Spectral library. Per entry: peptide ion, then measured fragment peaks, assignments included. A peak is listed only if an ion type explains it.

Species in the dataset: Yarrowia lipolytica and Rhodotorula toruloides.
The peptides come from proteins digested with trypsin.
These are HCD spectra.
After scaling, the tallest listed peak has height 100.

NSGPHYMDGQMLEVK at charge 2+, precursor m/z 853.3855
(129.1014 | 24) = y1-H2O
(130.0856 | 24) = y1-NH3
(147.1127 | 37) = y1
(246.1804 | 46) = y2
(357.2108 | 28) = y3-H2O
(493.2173 | 20) = b5
(544.2097 | 50) = b10++
(609.7384 | 31) = b11++
(656.2737 | 32) = b6
(675.8060 | 20) = y11++
(724.3423 | 36) = y12++
(752.8437 | 41) = y13++
(844.3810 | 44) = precursor-H2O++
(844.8704 | 100) = precursor-NH3++
(902.3472 | 21) = b8
(919.4531 | 33) = y8
(1050.4968 | 35) = y9
(1087.4189 | 76) = b10
(1213.5471 | 48) = y10
(1218.4453 | 40) = b11
(1331.5442 | 29) = b12
(1460.5773 | 46) = b13
(1559.6315 | 23) = b14
How sure: 99%

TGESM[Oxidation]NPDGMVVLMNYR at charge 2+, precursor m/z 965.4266
(212.1014 | 4) = int(NP)
(262.0845 | 4) = int(M[Oxidation]N)
(375.1446 | 3) = b4
(452.2227 | 14) = y3
(504.1731 | 6) = b5-H2O
(583.2657 | 21) = y4
(636.2300 | 9) = b6
(696.3486 | 29) = y5
(795.4163 | 21) = y6
(894.4854 | 14) = y7
(933.4252 | 9) = precursor-CH4SO++
(1025.5260 | 6) = y8
(1082.5439 | 25) = y9
(1135.4214 | 5) = b11
(1197.5782 | 7) = y10
(1294.6228 | 100) = y11
(1408.6687 | 23) = y12
How sure: 99%

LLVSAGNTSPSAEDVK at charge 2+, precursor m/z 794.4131
(199.1809 | 41) = a2
(227.1760 | 80) = b2
(246.1809 | 21) = y2
(745.3694 | 38) = y7
(832.4091 | 48) = y8
(933.4582 | 36) = y9
(1047.4960 | 41) = y10
(1104.5231 | 100) = y11
(1175.5677 | 29) = y12
(1262.5844 | 71) = y13
How sure: 99%

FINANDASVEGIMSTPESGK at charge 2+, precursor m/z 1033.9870
(120.0796 | 11) = imm. F
(147.1107 | 6) = y1
(158.0912 | 9) = int(NA-CO)
(186.0861 | 32) = int(NA)
(233.1640 | 21) = a2
(291.1656 | 14) = y3
(375.2016 | 20) = b3
(415.1570 | 9) = int(NAND)
(517.2606 | 100) = y5
(618.3073 | 20) = y6
(675.3069 | 14) = b6
(705.3382 | 42) = y7
(836.3816 | 46) = y8
(1006.4829 | 64) = y10
(1135.5262 | 63) = y11
(1234.5979 | 41) = y12
(1321.6244 | 51) = y13
(1392.6674 | 35) = y14
(1621.7380 | 20) = y16
How sure: 99%

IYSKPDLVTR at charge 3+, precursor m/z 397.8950
(129.1121 | 1) = imm. R
(136.0745 | 25) = imm. Y
(175.1176 | 5) = y1
(198.1225 | 4) = int(SK-H2O)
(213.0852 | 2) = int(PD)
(216.1329 | 17) = int(SK)
(223.1061 | 4) = int(YS-CO)
(249.1584 | 12) = a2
(251.1021 | 1) = int(YS)
(276.1656 | 3) = y2
(326.1696 | 3) = int(PDL)
(350.7021 | 11) = y6++
(375.2339 | 5) = y3
(406.2369 | 2) = y7-NH3++
(414.7494 | 11) = y7++
(425.2360 | 1) = int(PDLV)
(449.2608 | 1) = y8-H2O++
(458.2639 | 5) = y8++
(476.2474 | 2) = int(YSKP)
(488.3183 | 17) = y4
(530.7933 | 3) = y9-H2O++
(539.7971 | 19) = y9++
(603.3448 | 7) = y5
(683.3708 | 2) = y6-NH3
(700.3974 | 100) = y6
(828.4907 | 5) = y7
(915.5261 | 4) = y8
How sure: 99%